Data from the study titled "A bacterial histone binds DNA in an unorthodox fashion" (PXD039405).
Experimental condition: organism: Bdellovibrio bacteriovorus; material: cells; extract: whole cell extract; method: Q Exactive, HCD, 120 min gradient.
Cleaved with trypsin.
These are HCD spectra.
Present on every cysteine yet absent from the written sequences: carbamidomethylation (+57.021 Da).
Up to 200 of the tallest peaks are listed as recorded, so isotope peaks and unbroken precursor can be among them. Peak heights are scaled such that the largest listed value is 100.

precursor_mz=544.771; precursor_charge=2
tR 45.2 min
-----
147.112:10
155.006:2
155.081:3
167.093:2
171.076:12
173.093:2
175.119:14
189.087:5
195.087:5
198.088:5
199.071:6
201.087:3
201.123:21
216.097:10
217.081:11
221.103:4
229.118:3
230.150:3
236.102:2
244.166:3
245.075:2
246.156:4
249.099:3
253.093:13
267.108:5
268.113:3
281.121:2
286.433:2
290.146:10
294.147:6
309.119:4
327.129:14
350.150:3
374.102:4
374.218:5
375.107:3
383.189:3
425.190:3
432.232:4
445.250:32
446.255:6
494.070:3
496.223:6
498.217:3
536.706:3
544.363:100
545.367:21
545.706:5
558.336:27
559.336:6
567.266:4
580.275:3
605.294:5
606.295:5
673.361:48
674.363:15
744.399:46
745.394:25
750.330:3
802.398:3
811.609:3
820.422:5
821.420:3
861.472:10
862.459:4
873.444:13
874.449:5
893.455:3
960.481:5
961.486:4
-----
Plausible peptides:
- AGSEADIAQAR: confident
Elemental formula: C43H73N15O18 | Matched intensity: 48% | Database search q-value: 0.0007 | Source protein: 3-deoxy-D-manno-octulosonic acid transferase (B9G79_07380, A0A1Z3N7I9) | Observed mass: 1087.527 Da | Order not fixed by the main ion series: A1-G2
Peaks accounted for:
- 173.093: internal EA-CO
- 175.119: y1
- 189.087: internal SE-CO
- 198.088: b3-H2O
- 199.071: internal SE-H2O
- 201.087: internal EA
- 201.123: internal DI-CO
- 216.097: b3
- 217.081: internal SE
- 229.118: internal DI
- 246.156: y2
- 327.129: b4-H2O
- 374.218: y3
- 445.250: y4
- 446.255: y4 iso1
- 558.336: y5
- 559.336: y5 iso1
- 673.361: y6
- 674.363: y6 iso1
- 744.399: y7
- 873.444: y8
- 874.449: y8 iso1
- 960.481: y9
- 961.486: y9 iso1